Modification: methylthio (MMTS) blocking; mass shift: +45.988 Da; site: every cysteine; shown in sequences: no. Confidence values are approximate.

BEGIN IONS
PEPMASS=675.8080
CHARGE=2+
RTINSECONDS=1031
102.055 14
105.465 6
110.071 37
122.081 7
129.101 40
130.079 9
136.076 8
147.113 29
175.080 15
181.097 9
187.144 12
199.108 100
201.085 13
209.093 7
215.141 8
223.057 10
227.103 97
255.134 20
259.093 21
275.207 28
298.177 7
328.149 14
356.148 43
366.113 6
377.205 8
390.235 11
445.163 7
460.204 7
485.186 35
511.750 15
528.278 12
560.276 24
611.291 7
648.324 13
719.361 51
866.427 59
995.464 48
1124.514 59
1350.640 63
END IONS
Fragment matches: 147.113 y1, 275.207 y2, 390.235 y3, 648.324 y5, 719.361 y6, 866.427 y7, 995.464 y8, 1124.514 y9, 227.103 b2, 356.148 b3, 485.186 b4, 129.101 y1-H2O, 209.093 b2-H2O, 199.108 a2, 328.149 a3, 201.085 int. AE, 259.093 int. EE, 102.055 E immonium
Peptide candidates:
* (+26)-EAEEFAEEDKK - 90%
Calculated monoisotopic mass: 1349.5987 Da
Precursor mass error: +2.0 ppm
Bond coverage: 8 of 10
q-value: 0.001
Precursor neutral mass: 1349.601 Da
Residues the ladder does not order: E1-A2

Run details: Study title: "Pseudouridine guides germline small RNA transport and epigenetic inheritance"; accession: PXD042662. Species sampled: Arabidopsis thaliana. Experimental condition: extract: anti-GFP immunoprecipitation. Enzyme used for proteolysis: trypsin. Instrument used: Orbitrap Exploris 480.